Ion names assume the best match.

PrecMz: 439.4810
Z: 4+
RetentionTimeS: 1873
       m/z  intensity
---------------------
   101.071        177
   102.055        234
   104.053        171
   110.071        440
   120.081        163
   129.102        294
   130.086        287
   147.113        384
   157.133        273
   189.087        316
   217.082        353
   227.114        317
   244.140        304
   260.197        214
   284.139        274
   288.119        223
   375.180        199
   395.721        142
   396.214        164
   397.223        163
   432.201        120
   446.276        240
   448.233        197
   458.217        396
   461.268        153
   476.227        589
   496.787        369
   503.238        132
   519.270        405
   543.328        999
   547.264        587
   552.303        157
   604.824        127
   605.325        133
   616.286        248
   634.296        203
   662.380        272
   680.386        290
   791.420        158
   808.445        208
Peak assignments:
y1 147.113
y2 260.197
y3 446.276
y4 543.328
y5 680.386
y6 808.445
y7(2+) 461.268
y8(2+) 496.787
y10(2+) 604.824
b2 244.140
b3 375.180
b4 476.227
b5 547.264
b6 634.296
y1-H2O 129.102
y1-NH3 130.086
y6-NH3 791.420
y6-NH3(2+) 396.214
y9-H2O(2+) 552.303
b2-NH3 227.114
b4-H2O 458.217
b6-H2O 616.286
a4 448.233
a5 519.270
internal SE-CO 189.087
internal SE 217.082
internal PW 284.139
internal ASE 288.119
internal PWL 397.223
Imm-Q 101.071
Imm-E 102.055
Imm-M 104.053
Imm-H 110.071
y10(2+) iso1 605.325
Best hit: SRMTASEALQHPWLK
Estimated probability: 99%
Molecular formula: C77H123N23O22S; Calculated monoisotopic mass: 1753.8934 Da; Precursor error: +0.9 ppm; Matched intensity: 90%; Backbone bonds with an ion: 13 of 14; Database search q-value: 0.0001; From protein: Titin (TTN, Q8WZ42); Species: Homo sapiens; Measured neutral mass: 1753.895 Da; Order taken from the database: S1-R2

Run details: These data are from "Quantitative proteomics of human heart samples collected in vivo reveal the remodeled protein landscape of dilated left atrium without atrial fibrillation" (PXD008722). The origin of the sample is Homo sapiens. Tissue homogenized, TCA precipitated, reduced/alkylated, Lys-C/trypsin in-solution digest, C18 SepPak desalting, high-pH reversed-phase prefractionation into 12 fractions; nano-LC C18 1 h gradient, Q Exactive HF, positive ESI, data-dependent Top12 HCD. Sample conditions: material: right atrium biopsy; clinical group: mitral valve regurgitation; fraction: 5. The sample was digested using trypsin. MS/MS fragmentation: HCD.